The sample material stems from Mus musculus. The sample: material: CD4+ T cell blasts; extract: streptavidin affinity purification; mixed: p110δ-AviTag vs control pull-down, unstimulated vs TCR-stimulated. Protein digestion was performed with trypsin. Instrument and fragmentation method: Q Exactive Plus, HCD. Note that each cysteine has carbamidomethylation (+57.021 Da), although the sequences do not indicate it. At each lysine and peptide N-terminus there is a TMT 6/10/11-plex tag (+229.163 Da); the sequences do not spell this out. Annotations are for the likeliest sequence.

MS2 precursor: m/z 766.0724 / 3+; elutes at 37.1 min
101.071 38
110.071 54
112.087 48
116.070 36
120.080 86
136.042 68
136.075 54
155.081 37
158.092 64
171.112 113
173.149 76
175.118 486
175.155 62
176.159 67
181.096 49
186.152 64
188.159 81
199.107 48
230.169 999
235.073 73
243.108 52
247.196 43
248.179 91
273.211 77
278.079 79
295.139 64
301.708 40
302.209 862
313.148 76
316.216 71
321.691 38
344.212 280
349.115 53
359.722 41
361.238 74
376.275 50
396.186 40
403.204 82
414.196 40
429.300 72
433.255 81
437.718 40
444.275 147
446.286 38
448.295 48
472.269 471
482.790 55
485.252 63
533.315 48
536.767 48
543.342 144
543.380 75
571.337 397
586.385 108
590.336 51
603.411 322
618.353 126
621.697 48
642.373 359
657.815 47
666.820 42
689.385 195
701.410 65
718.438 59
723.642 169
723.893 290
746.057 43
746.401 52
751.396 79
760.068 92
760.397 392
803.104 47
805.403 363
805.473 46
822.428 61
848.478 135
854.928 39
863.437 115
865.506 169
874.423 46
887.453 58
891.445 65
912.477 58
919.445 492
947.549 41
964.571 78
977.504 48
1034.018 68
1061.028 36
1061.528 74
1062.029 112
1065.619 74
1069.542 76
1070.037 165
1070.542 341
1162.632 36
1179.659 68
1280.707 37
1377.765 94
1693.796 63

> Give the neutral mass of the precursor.
The value is 2295.195 Da, the product of (m/z − 1.00728) and 3.

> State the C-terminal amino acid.
It is arginine (R).

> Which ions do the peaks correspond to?
y1 +R at 175.118; y3 +AK at 603.411; y3 2+ at 302.209; y4 +D at 718.438; y4 2+ at 359.722; y5 +F at 865.506; y5 2+ at 433.255; y6 +V at 964.571; y6 2+ at 482.790; y7 +T at 1065.619; y7 2+ at 533.315; y8 +N at 1179.659; y8 2+ at 590.336; y9 +T at 1280.707; y10 +P at 1377.765; y10 2+ at 689.385; y11 2+ +N at 746.401; y13 2+ +AM[+31.9898] at 863.437; b1 +N at 344.212; b2 +Q at 472.269; b3 +V at 571.337; b4 +A at 642.373; b5 +M[+31.9898] at 805.403; b6 +N at 919.445; b13 at 1693.796; y1-NH3 at 158.092; y3-NH3 at 586.385; y4-NH3 at 701.410; y5-NH3 at 848.478; y6-NH3 at 947.549; y8-NH3 at 1162.632; y13-NH3 2+ at 854.928; a1 at 316.216; a2 at 444.275; a3 at 543.342; a6 at 891.445; precursor-H2O 3+ at 760.068; precursor-NH3 3+ at 760.397; int(VA) at 171.112; int(PT-H2O) at 181.096; int(PT) at 199.107; int(AM[+31.9898]) at 235.073; int(M[+31.9898]N) at 278.079; int(NPT-H2O) at 295.139; int(NPT) at 313.148; int(AM[+31.9898]N) at 349.115; int(PTNT) at 414.196; int(AK) at 429.300; imm(Q) at 101.071; imm(R-NH3) at 112.087; imm(F) at 120.080; whole tag at 230.169

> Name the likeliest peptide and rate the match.
NQVAM[+31.9898]NPTNTVFDAKR, probability 0.90

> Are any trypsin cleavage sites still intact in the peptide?
No cut occurred after K15, so the count is 1.

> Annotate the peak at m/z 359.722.
m/z 359.722 is y4 2+: the last 4 residues (DAKR), charge 2+.

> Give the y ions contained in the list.
y1, y3, y4, y5, y6, y7, y8, y9, y10, y11 and y13.

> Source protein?
Heat shock cognate 71 kDa protein (Hspa8, P63017), residues 57 to 72.